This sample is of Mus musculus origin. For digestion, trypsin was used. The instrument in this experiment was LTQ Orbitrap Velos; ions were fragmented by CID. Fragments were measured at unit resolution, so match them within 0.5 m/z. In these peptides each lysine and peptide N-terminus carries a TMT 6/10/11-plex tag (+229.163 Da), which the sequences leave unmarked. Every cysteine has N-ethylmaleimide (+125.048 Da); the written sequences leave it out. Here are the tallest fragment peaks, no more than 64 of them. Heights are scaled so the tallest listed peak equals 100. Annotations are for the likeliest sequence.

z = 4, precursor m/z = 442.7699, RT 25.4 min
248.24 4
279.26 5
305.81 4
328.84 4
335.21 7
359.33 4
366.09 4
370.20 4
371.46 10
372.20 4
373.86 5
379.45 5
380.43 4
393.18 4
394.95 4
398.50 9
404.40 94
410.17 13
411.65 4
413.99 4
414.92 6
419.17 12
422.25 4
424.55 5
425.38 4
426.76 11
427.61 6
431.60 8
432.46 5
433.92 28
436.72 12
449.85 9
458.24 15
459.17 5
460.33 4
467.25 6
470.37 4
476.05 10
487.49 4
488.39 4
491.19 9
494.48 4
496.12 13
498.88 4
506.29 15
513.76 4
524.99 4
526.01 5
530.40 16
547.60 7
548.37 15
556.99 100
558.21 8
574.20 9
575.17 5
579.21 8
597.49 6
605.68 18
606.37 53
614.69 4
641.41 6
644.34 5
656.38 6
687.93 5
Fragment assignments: 426.76 b6-H2O(2+), 449.85 y5(2+), 458.24 b2, 459.17 b2+i, 506.29 y6(2+), 556.99 y7(2+), 606.37 y8(2+), 656.38 b4
Best hit: DIVVTINDHKR
Posterior probability: 99%
Other contenders: none in contention
Modified residues: only the fixed ones | Molecular formula: C72[13C]8H136N20[15N]2O22 | Calculated mass: 1767.0409 Da | Error: +5.4 ppm | Explained intensity: 31% | Cleavages seen: 5 of 10 | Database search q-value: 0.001 | Stretches of unproven order: D1-I2, N7-R11